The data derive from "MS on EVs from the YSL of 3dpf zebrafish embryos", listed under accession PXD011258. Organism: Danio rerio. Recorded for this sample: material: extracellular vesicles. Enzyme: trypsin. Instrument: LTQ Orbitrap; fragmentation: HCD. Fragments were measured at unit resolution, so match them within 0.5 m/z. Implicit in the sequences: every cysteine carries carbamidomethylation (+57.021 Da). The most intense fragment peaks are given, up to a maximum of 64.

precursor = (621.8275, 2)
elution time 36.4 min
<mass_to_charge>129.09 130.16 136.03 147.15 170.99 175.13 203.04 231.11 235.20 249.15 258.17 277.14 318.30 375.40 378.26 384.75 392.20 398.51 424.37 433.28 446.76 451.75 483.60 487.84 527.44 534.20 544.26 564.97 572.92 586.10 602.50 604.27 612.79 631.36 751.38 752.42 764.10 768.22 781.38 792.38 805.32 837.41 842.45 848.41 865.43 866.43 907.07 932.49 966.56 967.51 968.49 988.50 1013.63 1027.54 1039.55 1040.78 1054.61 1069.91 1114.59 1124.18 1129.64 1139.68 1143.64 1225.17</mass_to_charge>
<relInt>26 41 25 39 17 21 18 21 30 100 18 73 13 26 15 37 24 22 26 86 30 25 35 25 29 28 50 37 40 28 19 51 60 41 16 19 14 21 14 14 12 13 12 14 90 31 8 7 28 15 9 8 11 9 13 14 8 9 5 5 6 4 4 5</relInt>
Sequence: LYTPHSPATQK [0.99]
Mods: none; Calculated mass: 1241.6404 Da; Explained intensity: 52%; Backbone bonds with an ion: 8 of 10; Neutral mass: 1241.640 Da
Ion assignments:
| m/z | ion |
|---|---|
| 129.09 | y1-H2O |
| 136.03 | imm. Y |
| 147.15 | y1 |
| 249.15 | a2 |
| 258.17 | y2-NH3 |
| 277.14 | b2 |
| 378.26 | b3 |
| 384.75 | y7 2+ |
| 424.37 | y8-H2O 2+ |
| 433.28 | y8 2+ |
| 483.60 | y9 2+ |
| 544.26 | y5 |
| 612.79 | p-H2O 2+ |
| 631.36 | y6 |
| 751.38 | y7-NH3 |
| 848.41 | y8-NH3 |
| 865.43 | y8 |
| 866.43 | y8 M+1 |
| 966.56 | y9 |
| 967.51 | y9 M+1 |
| 968.49 | b9 |
| 1129.64 | y10 |